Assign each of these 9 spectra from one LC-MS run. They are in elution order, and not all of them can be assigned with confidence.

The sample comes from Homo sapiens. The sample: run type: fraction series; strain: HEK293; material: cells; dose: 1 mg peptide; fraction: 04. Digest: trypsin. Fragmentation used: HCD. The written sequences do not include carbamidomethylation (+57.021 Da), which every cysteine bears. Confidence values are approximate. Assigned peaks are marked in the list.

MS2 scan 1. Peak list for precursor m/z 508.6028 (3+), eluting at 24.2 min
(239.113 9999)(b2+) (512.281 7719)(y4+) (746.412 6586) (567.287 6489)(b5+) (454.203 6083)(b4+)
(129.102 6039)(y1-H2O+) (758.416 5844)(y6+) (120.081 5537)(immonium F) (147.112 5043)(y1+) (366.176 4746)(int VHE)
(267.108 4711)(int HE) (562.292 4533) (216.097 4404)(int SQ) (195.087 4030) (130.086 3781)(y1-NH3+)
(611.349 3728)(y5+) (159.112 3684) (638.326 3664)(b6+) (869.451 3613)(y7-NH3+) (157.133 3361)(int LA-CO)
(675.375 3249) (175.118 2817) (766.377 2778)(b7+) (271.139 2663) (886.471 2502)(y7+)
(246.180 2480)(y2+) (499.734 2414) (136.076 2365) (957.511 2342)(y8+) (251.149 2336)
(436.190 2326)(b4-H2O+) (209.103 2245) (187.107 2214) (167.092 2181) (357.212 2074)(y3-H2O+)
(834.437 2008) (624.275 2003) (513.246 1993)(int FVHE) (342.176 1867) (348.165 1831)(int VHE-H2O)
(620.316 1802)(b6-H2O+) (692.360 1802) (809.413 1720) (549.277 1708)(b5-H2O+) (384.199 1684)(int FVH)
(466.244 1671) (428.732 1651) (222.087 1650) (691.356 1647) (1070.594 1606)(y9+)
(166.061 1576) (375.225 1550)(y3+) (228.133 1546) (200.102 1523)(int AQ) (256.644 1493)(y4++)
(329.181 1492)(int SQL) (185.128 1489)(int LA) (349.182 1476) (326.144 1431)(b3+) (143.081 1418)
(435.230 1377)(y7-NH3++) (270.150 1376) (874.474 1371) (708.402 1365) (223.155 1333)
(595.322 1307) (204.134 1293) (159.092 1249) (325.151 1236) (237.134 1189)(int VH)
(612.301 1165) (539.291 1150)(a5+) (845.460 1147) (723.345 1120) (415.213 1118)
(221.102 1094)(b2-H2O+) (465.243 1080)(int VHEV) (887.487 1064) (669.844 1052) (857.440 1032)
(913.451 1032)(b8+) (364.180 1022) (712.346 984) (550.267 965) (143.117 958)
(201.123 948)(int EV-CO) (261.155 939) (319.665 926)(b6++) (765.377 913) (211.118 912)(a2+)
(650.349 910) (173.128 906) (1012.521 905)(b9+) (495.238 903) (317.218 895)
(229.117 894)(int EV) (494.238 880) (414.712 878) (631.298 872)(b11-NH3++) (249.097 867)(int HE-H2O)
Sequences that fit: {"THSQLAQFVHEVK": "almost certain"}
Precursor mass error: -1.7 ppm; Bonds covered: 11 of 12

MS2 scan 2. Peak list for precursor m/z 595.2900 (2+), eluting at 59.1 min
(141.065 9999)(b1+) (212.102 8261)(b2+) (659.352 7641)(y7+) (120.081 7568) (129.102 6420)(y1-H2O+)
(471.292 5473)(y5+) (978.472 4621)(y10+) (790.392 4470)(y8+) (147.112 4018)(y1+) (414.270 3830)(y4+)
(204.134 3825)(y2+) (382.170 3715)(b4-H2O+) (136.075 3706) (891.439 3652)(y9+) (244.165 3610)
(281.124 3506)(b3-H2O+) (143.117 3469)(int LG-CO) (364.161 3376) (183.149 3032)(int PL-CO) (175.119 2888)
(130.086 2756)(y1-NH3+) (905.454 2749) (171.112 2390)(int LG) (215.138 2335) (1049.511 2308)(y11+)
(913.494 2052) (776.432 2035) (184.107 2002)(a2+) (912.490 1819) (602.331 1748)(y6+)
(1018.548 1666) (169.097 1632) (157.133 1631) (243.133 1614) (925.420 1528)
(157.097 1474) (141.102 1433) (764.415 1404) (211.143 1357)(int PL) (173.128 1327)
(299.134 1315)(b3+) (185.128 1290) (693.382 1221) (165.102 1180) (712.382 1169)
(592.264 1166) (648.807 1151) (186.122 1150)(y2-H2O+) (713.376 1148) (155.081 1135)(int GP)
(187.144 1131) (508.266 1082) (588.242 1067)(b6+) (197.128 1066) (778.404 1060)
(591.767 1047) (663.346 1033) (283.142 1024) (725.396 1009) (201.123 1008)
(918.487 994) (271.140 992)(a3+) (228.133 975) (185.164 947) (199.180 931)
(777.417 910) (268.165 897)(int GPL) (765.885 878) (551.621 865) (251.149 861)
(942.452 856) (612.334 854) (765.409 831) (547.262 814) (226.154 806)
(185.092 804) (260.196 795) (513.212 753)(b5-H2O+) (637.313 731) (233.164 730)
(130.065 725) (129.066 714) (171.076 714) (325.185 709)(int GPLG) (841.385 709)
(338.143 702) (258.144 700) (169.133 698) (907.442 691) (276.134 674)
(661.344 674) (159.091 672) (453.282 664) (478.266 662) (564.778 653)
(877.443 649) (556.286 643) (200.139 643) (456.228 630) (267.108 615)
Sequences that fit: {"(+43.01)-PASTMGMGPLGK": "highly likely"}
Precursor mass error: +2.0 ppm; Bonds covered: 10 of 11

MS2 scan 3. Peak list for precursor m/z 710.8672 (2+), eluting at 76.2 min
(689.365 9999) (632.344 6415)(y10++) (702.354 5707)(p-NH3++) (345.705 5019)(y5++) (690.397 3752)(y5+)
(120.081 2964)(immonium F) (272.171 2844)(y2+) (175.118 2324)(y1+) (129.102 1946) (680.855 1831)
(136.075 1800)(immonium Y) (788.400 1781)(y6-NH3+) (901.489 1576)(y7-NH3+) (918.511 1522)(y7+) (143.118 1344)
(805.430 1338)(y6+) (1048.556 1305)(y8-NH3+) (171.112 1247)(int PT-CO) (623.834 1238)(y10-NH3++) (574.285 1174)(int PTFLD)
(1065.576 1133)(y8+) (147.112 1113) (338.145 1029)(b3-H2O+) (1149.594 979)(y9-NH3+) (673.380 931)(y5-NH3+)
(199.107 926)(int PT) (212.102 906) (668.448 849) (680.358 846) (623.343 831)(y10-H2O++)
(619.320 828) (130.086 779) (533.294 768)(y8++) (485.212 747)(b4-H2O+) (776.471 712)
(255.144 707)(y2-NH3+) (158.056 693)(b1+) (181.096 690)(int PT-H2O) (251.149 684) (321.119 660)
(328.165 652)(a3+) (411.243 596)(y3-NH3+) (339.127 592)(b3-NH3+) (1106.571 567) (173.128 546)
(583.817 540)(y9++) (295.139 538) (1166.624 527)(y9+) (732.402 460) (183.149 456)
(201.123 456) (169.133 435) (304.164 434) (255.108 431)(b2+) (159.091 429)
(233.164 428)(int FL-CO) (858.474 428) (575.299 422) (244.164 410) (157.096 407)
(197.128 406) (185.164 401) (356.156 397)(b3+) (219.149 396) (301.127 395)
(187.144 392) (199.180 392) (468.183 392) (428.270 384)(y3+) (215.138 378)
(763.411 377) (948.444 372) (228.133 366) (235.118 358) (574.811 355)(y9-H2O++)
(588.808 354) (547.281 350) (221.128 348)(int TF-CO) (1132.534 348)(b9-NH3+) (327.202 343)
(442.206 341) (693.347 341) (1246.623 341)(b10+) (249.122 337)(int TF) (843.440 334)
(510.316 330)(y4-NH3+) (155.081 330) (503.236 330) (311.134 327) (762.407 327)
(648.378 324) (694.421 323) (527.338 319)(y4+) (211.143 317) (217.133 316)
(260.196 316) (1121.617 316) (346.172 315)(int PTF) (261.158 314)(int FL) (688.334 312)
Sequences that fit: {"(+43.01)-NPTFLDYVRPR": "almost certain"}
Precursor mass error: -4.3 ppm; Bonds covered: 10 of 10

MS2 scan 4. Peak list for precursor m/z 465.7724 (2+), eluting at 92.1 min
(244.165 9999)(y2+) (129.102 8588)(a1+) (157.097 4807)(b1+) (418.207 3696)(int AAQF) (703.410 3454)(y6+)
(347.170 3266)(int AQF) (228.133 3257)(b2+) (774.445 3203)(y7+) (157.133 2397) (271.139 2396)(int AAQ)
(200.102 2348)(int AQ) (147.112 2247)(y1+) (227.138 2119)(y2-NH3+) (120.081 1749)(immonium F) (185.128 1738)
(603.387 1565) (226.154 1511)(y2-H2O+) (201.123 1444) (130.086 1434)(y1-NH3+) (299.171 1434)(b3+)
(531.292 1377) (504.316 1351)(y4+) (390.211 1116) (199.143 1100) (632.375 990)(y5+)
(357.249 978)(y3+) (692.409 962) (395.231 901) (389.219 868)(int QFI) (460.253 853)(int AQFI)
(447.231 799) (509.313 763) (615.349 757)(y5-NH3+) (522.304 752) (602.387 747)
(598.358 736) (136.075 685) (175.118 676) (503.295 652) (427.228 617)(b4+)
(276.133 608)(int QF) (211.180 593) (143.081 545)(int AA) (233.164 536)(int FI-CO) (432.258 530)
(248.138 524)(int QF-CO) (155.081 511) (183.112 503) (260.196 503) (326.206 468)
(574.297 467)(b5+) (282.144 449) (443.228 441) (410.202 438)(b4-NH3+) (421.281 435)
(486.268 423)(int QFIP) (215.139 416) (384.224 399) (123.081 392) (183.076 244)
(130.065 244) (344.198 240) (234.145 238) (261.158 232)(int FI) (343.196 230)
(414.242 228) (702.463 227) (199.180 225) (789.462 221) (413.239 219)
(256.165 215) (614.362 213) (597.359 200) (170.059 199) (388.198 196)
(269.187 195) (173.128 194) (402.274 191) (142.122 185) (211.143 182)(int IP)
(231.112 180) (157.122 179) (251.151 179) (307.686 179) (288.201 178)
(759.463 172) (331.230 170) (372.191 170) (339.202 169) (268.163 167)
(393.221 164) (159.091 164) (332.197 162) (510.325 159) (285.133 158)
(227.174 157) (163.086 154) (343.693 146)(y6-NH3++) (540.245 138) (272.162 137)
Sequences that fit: {"(+43.01)-LAAQFIPK": "almost certain"}
Precursor mass error: -3.4 ppm; Bonds covered: 7 of 7

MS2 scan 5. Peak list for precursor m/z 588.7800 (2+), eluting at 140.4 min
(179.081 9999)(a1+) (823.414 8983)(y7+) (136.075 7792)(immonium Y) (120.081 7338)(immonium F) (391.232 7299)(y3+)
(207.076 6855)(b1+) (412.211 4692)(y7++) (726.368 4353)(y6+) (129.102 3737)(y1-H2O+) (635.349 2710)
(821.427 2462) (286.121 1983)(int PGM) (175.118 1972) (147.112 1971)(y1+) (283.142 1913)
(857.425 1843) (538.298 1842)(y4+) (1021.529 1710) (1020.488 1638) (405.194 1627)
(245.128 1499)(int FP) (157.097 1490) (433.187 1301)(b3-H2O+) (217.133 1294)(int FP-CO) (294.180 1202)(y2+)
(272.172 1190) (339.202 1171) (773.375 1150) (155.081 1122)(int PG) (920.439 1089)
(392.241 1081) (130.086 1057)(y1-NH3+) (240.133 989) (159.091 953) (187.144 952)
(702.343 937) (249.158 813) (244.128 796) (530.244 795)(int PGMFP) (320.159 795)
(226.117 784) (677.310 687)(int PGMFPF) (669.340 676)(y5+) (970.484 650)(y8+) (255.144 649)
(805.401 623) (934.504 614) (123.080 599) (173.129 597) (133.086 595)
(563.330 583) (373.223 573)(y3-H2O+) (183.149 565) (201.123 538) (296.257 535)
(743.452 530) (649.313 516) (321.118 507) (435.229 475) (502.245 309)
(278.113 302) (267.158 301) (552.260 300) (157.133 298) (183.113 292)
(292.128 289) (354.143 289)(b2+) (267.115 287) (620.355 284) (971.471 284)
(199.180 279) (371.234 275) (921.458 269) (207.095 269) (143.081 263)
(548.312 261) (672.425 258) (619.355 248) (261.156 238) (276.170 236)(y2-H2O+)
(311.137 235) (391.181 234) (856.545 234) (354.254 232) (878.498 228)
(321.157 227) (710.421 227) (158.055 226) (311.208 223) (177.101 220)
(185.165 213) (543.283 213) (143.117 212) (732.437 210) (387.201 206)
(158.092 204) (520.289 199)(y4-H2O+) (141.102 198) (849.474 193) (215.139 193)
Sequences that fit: {"(+43.01)-YFPGMFPFK": "almost certain"}
Precursor mass error: -1.6 ppm; Bonds covered: 8 of 8

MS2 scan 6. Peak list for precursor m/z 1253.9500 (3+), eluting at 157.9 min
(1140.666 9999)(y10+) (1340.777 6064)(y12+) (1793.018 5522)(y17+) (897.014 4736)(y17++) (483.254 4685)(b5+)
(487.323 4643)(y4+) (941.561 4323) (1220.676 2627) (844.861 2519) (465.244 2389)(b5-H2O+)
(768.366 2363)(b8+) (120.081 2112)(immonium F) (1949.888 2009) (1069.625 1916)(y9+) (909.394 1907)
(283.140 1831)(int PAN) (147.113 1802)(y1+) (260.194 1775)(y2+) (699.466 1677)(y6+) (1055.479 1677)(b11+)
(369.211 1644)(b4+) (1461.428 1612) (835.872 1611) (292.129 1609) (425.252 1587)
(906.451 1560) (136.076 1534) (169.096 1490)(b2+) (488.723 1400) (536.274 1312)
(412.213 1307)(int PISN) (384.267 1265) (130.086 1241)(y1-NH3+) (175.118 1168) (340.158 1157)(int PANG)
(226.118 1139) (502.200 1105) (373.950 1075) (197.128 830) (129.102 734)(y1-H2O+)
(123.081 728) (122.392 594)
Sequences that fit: {"APISNPGMSEAGNFGGN(+0.98)SFMPANGLTVAQNQVLNLIK": "less likely", "APISNPGMSEAGN(+0.98)FGGNSFMPANGLTVAQNQVLNLIK": "less likely", "APISNPGMSEAGNFGGNSFMPANGLTVAQNQVLNLIK with an M+1 precursor": "less likely"}

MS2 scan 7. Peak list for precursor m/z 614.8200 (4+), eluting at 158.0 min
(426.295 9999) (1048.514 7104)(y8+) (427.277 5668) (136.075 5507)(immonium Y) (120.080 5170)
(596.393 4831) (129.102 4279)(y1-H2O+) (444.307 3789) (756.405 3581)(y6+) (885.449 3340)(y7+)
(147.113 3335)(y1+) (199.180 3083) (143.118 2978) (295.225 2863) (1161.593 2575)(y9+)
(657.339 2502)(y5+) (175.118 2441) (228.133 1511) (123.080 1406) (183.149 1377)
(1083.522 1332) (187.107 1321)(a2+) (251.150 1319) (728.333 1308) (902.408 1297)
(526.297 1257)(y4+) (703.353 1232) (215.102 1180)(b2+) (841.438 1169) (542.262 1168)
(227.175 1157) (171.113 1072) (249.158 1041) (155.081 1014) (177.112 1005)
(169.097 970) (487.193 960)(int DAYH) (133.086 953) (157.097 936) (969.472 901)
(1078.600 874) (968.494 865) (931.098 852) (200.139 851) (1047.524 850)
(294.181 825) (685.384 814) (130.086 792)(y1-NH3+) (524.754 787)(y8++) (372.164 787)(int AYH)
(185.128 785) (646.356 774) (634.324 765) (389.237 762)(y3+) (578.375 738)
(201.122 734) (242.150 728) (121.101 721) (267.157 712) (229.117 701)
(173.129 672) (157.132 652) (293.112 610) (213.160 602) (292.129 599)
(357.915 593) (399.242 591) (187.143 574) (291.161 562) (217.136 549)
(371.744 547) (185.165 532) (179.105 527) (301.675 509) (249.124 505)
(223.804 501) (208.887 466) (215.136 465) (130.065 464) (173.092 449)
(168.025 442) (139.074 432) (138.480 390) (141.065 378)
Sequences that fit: {"VDAYHLQLQNLLYEVMHLQ(+0.98)K": "highly likely"}
Precursor mass error: -2.5 ppm; Bonds covered: 9 of 19

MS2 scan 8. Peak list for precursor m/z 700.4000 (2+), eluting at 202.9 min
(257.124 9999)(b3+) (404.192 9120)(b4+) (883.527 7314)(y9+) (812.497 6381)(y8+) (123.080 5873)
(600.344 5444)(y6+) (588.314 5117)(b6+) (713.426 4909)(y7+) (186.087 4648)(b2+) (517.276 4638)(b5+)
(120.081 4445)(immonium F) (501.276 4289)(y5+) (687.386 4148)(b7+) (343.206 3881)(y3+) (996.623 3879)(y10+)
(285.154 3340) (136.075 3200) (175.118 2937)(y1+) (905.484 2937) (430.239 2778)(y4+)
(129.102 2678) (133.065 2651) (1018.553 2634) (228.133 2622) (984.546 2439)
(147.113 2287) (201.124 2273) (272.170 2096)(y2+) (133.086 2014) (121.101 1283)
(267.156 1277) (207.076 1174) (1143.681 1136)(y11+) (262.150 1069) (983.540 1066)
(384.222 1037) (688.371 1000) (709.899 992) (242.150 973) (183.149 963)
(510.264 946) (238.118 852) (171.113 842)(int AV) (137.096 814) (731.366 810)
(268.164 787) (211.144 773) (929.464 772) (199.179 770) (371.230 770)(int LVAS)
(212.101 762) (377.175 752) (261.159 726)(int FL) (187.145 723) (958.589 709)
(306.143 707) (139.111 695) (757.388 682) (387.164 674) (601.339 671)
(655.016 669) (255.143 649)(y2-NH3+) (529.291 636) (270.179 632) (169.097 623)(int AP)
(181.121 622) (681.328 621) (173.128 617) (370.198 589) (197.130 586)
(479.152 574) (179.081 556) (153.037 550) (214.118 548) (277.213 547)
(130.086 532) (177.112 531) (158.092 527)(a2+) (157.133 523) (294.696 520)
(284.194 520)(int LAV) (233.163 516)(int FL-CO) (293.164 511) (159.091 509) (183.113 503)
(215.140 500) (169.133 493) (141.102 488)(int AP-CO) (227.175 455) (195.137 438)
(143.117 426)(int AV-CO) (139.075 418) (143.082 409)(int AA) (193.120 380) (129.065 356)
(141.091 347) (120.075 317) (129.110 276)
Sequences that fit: {"(+43.01)-AAAFLAVLVASAPR": "highly likely"}
Precursor mass error: -9.2 ppm; Bonds covered: 12 of 13

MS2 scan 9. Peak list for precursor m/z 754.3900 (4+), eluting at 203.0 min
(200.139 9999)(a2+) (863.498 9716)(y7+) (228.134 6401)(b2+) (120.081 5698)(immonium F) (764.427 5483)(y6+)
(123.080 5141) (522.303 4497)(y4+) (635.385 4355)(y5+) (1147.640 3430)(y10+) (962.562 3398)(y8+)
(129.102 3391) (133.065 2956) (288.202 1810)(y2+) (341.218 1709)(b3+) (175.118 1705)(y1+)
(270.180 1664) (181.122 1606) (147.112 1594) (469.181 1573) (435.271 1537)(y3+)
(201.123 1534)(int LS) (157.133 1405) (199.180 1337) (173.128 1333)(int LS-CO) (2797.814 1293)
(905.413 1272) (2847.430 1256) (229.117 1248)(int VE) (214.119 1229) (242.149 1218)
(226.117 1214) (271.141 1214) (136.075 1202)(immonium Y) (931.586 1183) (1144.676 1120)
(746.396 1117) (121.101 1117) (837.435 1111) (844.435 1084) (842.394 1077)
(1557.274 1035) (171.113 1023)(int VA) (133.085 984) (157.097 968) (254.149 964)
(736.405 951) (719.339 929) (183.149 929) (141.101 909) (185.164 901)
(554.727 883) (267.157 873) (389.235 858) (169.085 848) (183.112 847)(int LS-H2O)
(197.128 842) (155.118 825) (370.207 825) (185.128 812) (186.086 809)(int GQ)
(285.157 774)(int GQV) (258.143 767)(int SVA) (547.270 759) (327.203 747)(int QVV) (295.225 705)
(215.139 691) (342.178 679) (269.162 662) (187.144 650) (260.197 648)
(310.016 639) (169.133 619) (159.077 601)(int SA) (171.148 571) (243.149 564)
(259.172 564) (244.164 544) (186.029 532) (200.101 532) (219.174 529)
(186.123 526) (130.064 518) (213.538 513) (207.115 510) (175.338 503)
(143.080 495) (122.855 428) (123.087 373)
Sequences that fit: {"NILSASSTYFHQ(+0.98)LFSVAGQVVELSFIR": "about even", "NILSASSTYFHQLFSVAGQVVELSFIR with an M+1 precursor": "less likely"}
Deamidation and a 13C precursor both add about 1 Da.